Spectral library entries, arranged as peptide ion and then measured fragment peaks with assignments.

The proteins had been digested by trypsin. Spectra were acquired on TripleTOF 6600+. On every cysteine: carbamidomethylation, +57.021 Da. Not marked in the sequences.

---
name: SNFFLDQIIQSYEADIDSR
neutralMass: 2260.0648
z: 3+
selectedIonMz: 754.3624
masses: [120.084, 136.078, 155.114, 159.096, 170.130, 173.143, 187.148, 192.198, 201.122, 214.151, 293.107, 295.145, 349.148, 456.214, 468.220, 490.261, 605.269, 609.302, 615.211, 615.260, 632.344, 632.404, 676.332, 697.343, 724.851, 724.907, 787.404, 805.373, 852.393, 858.445, 872.475, 874.389, 889.539, 949.439, 949.513, 965.461, 968.439, 969.387, 1055.461, 1074.522, 1074.591, 1097.522, 1097.582, 1183.529, 1184.632, 1312.701, 1441.581, 1482.573]
heights: [12, 29, 12, 12, 12, 12, 29, 12, 12, 29, 29, 29, 29, 29, 29, 43, 29, 43, 14, 14, 29, 14, 29, 29, 14, 14, 29, 57, 29, 29, 14, 14, 29, 29, 14, 57, 100, 14, 71, 14, 14, 14, 14, 57, 14, 29, 12, 13]
ann: [null, "immonium Y", null, null, null, null, null, null, null, null, null, "int FF", "b3", null, null, "y4", null, "b5", null, null, null, null, "y6", null, null, null, null, "y7", "b7", null, null, null, null, null, null, "b8", "y8", null, "y9", null, null, null, null, "y10", null, null, null, null]
How sure: confident, 99%